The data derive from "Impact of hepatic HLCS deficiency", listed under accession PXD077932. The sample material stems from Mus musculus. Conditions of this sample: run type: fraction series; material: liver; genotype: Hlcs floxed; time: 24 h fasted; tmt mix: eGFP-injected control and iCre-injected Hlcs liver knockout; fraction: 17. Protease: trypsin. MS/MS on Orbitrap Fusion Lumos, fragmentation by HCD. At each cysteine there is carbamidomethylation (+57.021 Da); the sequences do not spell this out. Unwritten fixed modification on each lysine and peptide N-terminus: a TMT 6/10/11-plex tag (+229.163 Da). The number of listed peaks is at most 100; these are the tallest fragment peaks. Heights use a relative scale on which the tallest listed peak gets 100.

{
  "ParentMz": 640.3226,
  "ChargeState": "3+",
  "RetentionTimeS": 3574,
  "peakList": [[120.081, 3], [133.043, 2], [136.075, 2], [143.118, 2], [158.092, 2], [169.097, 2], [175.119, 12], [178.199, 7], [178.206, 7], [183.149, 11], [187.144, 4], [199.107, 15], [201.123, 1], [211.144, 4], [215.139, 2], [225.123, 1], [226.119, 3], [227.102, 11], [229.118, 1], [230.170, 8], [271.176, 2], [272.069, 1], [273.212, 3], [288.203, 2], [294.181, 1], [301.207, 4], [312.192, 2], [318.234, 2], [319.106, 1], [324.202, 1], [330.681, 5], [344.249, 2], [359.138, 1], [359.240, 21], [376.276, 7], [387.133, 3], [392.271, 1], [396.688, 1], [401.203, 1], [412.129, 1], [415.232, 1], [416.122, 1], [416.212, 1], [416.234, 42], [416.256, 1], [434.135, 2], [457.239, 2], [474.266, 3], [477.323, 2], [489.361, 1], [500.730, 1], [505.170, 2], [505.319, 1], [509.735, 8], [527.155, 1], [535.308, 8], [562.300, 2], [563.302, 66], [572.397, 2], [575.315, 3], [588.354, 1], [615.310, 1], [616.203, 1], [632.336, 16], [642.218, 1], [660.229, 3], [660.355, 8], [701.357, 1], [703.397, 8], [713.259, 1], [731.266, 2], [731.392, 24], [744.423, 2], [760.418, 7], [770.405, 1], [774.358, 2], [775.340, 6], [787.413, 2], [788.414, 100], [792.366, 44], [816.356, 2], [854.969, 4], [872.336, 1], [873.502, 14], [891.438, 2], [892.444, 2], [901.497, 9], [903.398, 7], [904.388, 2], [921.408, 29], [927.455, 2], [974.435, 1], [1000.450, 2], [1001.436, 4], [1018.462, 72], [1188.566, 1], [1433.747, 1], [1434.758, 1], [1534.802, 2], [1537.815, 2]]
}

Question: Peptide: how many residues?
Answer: 16 residues.

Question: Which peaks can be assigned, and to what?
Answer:
175.119 → y1
288.203 → y2
359.240 → y3
474.266 → y4
575.315 → y5
632.336 → y6
792.366 → y7
396.688 → y7^2+
921.408 → y8
1018.462 → y9
509.735 → y9^2+
1188.566 → y11
301.207 → b1
416.234 → b2
563.302 → b3
660.355 → b4
731.392 → b5
788.414 → b6
901.497 → b7
158.092 → y1-NH3
271.176 → y2-NH3
457.239 → y4-NH3
615.310 → y6-NH3
774.358 → y7-H2O
775.340 → y7-NH3
903.398 → y8-H2O
904.388 → y8-NH3
1000.450 → y9-H2O
1001.436 → y9-NH3
500.730 → y9-H2O^2+
770.405 → b6-H2O
273.212 → a1
535.308 → a3
703.397 → a5
760.418 → a6
873.502 → a7
169.097 → internal PA
183.149 → internal IP-CO
199.107 → internal PE-CO
211.144 → internal IP
226.119 → internal PAG
227.102 → internal PE
319.106 → internal CGT
387.133 → internal PEC
401.203 → internal TDAL
434.135 → internal CGTD
660.229 → internal PECGTD
120.081 → F immonium
133.043 → C(cam) immonium
230.170 → tag ion

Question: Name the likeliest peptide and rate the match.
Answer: ADFPAGIPECGTDALR, confident, 99%

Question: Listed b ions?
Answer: b1, b2, b3, b4, b5, b6 and b7.

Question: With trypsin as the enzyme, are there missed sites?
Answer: No site was missed.